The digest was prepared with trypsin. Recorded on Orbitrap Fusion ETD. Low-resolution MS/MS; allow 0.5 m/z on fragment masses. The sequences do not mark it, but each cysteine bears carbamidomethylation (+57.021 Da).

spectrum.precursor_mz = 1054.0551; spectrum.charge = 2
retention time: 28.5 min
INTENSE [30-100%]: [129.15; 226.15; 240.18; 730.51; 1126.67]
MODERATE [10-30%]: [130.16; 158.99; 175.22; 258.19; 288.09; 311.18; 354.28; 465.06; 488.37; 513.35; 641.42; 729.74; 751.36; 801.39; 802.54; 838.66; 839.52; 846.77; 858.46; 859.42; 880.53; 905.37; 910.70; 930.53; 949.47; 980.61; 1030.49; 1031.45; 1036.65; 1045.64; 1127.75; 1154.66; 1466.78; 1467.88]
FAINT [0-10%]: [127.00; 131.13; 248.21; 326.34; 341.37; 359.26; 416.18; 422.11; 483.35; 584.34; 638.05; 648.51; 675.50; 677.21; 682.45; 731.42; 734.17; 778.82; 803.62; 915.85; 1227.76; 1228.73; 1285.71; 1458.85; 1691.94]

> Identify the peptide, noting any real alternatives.
SAEKPQPAAAPAEKPKEETK
Est. probability: 99%

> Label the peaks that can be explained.
129.15 -> y1-H2O, 158.99 -> b2, 248.21 -> y2, 288.09 -> b3, 359.26 -> y3-H2O, 416.18 -> b4, 513.35 -> b5, 641.42 -> b6, 734.17 -> y14^2, 801.39 -> b16^2, 846.77 -> y16^2, 859.42 -> y7, 880.53 -> b9, 910.70 -> y17^2, 930.53 -> b18^2, 1030.49 -> b11-H2O, 1031.45 -> b11-H2O iso1, 1227.76 -> y11, 1466.78 -> y14, 1467.88 -> y14 iso1, 1691.94 -> y16

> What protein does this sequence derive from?
KWG Leptospira (BB050_01501, A0AAC9GHT4, Flavobacterium anhuiense), residues 372 to 391; it is shared, with other genes numbering 1.

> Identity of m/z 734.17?
mz=734.17; ion=y14^2; description=the last 14 residues (PAAAPAEKPKEETK), charge 2+